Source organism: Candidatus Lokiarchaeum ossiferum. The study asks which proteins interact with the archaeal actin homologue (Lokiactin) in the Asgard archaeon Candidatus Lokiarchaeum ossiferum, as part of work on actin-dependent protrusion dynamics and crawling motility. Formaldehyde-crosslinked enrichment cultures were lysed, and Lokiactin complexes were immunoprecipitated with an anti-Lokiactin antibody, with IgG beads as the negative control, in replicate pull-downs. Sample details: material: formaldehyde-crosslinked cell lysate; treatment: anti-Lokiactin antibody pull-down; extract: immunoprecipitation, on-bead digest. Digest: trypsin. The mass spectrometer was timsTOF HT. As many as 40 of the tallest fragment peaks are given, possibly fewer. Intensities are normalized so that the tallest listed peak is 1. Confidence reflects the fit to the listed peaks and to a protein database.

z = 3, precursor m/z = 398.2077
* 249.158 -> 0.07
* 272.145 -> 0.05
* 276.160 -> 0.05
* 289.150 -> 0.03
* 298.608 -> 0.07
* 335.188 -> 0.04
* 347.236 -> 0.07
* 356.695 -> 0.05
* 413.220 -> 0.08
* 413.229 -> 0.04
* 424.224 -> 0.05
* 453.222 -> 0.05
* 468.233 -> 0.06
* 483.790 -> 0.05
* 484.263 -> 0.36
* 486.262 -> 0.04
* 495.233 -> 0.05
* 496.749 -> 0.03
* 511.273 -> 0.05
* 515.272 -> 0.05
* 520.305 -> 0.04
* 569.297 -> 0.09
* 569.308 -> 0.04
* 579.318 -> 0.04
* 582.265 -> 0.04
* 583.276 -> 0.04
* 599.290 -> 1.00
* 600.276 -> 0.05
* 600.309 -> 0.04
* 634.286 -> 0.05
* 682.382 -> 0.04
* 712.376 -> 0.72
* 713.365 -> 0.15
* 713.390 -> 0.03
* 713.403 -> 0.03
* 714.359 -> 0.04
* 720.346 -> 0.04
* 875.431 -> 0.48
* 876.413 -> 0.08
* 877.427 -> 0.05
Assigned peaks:
356.695,y6++
413.229,y3
484.263,y4
582.265,y5-NH3
599.290,y5
712.376,y6
875.431,y7
Proposed peptide: FGIYIDAHTR
Certainty: 0.99
PTMs: none | Theoretical neutral mass: 1191.6037 Da | Precursor mass error: -2.0 ppm | Cleavages seen: 5 of 9 | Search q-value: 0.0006 | Protein: Response regulator (NEF87_001210, A0ABY6HN35) | Organism: Candidatus Lokiarchaeum | Observed mass: 1191.601 Da | Order not shown by the fragments: F1-I3, H8-R10